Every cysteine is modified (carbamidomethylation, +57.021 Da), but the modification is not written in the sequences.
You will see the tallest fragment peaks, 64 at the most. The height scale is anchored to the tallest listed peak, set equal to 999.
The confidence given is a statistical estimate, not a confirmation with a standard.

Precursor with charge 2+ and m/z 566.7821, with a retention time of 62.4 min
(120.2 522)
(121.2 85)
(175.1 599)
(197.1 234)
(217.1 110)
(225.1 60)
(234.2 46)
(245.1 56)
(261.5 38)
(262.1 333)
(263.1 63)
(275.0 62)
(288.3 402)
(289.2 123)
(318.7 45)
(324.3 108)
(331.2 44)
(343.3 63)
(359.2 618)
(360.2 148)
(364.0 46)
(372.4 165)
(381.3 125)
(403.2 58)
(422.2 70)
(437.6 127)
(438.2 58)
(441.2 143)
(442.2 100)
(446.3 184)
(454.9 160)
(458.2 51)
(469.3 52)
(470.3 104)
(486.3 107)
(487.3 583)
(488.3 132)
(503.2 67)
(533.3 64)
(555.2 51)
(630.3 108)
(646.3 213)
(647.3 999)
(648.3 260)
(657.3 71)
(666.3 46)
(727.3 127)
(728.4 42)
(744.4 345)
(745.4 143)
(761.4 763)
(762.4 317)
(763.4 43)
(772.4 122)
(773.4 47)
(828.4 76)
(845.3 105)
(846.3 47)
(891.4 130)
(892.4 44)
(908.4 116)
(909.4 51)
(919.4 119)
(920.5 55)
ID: [Gln->pyro-Glu]-QLFNCQALR - 99%
Mods: cyclisation to pyroglutamate on the N-terminus | Molecular formula: C49H77N15O14S | Calculated mass: 1131.5495 Da | Error: +0.1 ppm | Matched intensity: 72% | Bonds covered: 7 of 8 | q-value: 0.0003 | Protein match: Leucine-rich repeat-containing protein 7 (LRRC7, Q96NW7) | Organism: Homo sapiens | Observed mass: 1131.550 Da
Assignments:
- y1+, 175.1
- y2+, 288.3
- y3+, 359.2
- y4+, 487.3
- y5+, 647.3
- y5++, 324.3
- y6+, 761.4
- y6++, 381.3
- y7+, 908.4
- y7++, 454.9
- b2+, 225.1
- b4+, 486.3
- b5+, 646.3
- b7+, 845.3
- y4-NH3+, 470.3
- y5-NH3+, 630.3
- y6-NH3+, 744.4
- y7-NH3+, 891.4
- b7-NH3+, 828.4
- a2+, 197.1
- a4+, 458.2
- immonium F, 120.2
- y3+ 13C, 360.2
- y4+ 13C, 488.3
- y5+ 13C, 648.3
- y6-NH3+ 13C, 745.4
- y6+ 13C, 762.4
- b7+ 13C, 846.3
- y7-NH3+ 13C, 892.4
- y7+ 13C, 909.4

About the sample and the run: Species of origin: Homo sapiens. The sample: strain: HEK293T; material: cells; treatment: biotin; extract: streptavidin pull-down of biotinylated proteins. Cleaved with trypsin. Spectra were acquired by HCD fragmentation; the instrument was Orbitrap Fusion. Expect fragment mass errors of up to 0.5 m/z.